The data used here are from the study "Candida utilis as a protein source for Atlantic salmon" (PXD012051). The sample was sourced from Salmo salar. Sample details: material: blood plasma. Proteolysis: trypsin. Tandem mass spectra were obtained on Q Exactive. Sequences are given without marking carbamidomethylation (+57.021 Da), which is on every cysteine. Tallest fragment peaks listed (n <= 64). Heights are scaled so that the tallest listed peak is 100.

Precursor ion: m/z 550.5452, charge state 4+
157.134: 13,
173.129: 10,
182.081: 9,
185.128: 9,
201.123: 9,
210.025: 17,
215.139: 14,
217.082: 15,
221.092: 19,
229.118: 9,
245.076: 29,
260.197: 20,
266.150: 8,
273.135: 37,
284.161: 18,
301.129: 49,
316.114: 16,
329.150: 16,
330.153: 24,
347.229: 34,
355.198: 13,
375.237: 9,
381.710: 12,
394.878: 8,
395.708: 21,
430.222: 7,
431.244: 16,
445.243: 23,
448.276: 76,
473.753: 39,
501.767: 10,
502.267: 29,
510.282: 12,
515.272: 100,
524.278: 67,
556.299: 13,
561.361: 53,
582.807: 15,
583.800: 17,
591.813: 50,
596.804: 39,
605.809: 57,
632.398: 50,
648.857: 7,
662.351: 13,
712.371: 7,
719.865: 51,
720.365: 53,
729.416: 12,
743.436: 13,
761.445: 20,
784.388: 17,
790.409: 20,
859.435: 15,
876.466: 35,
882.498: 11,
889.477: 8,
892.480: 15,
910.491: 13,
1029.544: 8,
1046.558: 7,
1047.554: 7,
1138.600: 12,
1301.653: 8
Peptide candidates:
1) HYVRPHVGTYLDEAITSIK	0.99
Mods: none; Mass error: +1.5 ppm; Backbone bonds with an ion: 14 of 18; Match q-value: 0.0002; Observed mass: 2198.152 Da
Fragment assignments:
AI-CO internal: 157.134
SI-CO internal: 173.129
AI internal: 185.128
SI internal: 201.123
IT internal: 215.139
DE-CO internal: 217.082
LD internal: 229.118
DE internal: 245.076
y2: 260.197
a2: 273.135
b2: 301.129
DEA internal: 316.114
y3: 347.229
b6(2+): 395.708
y8-NH3(2+): 430.222
b7(2+): 445.243
y4: 448.276
b8(2+): 473.753
b9-H2O(2+): 515.272
b9(2+): 524.278
b4: 556.299
y5: 561.361
b10-H2O(2+): 596.804
b10(2+): 605.809
y6: 632.398
b11(2+): 662.351
b12(2+): 719.865
b12(2+) 13C: 720.365
y7-H2O: 743.436
y7: 761.445
b13(2+): 784.388
b6: 790.409
y8-NH3: 859.435
y8: 876.466
b7: 889.477
b9-H2O: 1029.544
b9: 1047.554